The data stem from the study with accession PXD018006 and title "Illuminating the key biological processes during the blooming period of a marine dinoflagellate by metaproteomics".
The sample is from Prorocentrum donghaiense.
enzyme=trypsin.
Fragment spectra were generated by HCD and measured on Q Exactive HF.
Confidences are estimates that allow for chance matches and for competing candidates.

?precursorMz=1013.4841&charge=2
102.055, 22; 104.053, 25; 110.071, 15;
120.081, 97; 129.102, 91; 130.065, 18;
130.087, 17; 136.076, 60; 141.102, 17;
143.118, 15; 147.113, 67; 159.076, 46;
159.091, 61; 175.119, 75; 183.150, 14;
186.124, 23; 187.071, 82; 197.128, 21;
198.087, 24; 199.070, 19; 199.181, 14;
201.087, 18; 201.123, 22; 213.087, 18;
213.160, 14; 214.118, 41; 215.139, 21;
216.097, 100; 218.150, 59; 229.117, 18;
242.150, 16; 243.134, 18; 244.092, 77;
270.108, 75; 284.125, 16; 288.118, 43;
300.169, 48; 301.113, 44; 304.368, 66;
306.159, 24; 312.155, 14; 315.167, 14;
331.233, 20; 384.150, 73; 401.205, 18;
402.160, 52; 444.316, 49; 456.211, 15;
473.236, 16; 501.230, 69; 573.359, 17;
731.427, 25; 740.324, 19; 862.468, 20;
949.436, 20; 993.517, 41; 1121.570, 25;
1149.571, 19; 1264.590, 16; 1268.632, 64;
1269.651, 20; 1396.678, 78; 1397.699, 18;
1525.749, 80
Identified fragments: imm E 102.055, imm M 104.053, imm F 120.081, y1-H2O 129.102, y1-NH3 130.087, y1 147.113, a2 159.076, int NV-CO 186.124, b2 187.071, int TN-H2O 198.087, int AE 201.087, y2-NH3 201.123, int NV 214.118, int EL-CO 215.139, int TN 216.097, y2 218.150, int VE 229.117, int EL 243.134, b3-H2O 270.108, b3 288.118, int TNV 315.167, y3 331.233, b4-H2O 384.150, b4 402.160, y4 444.316, a5 473.236, b5 501.230, y5 573.359, y7 731.427, b8-H2O 740.324, y8 862.468, y9 993.517, y10 1121.570, y11 1268.632
First choice: DATNVEGAFQMMSAELIAK (99%)
PTMs: none | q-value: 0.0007 | From protein: Ras-related protein Rab-1A (PCOR1329_LOCUS18079, A0ABN9R7T8) | Residues: 105-123 | Precursor neutral mass: 2024.954 Da | Order taken from the database: D1-A2, E6-A8, S13-A14